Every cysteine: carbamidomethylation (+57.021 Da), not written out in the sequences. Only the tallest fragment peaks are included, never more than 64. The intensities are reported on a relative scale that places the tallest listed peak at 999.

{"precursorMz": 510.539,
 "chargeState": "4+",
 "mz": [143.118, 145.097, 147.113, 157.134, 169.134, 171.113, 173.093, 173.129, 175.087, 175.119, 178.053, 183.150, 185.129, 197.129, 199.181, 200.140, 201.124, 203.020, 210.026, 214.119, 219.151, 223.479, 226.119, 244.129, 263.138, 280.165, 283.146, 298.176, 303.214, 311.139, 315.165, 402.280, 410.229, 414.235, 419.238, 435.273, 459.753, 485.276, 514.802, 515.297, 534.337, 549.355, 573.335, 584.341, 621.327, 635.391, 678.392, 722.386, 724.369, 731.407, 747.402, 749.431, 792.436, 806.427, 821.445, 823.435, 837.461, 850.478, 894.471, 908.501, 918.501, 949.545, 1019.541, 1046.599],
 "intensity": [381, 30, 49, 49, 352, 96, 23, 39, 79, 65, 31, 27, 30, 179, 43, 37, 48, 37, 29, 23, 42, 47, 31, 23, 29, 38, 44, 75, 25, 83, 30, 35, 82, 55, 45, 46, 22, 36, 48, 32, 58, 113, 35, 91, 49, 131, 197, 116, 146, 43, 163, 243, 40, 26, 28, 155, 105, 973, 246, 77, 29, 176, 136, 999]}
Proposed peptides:
1. GLADKVYFVPVTAEFVRK (99%)
Matched intensity: 73%
Bonds covered: 14 of 17
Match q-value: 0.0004
Protein match: Multifunctional protein URA2 (URA2, P07259)
Species: Saccharomyces cerevisiae
Observed mass: 2038.127 Da
Ion assignments:
147.11 y1
303.21 y2
402.28 y3
549.36 y4
678.39 y5
749.43 y6
850.48 y7
949.55 y8
1046.60 y9
573.34 y10^2+
171.11 b2
485.28 b5
584.34 b6
747.40 b7
894.47 b8
514.80 y9-18^2+
143.12 a2
145.10 int(TA-28)
157.13 int(LA-28)
169.13 int(VP-28)
173.09 int(TA)
173.13 int(VT-28)
185.13 int(LA)
197.13 int(VP)
201.12 int(VT)
244.13 int(DK)
263.14 int(VY)
280.17 int(PVT-18)
283.15 int(YF-28)
298.18 int(PVT)
311.14 int(YF)
315.17 int(ADK)
414.24 int(ADKV)

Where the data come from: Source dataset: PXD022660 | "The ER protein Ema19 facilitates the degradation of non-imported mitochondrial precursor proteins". The study covers Chlamydomonas reinhardtii and Saccharomyces cerevisiae. Experimental condition: material: cell lysate; medium: full medium with 2% glucose; extract: GFP-Trap co-immunoprecipitation, on-bead tryptic digest. The proteins underwent trypsin digestion. The spectra were recorded on Q Exactive HF. The software merged each recognised isotope cluster into one peak at charge 1.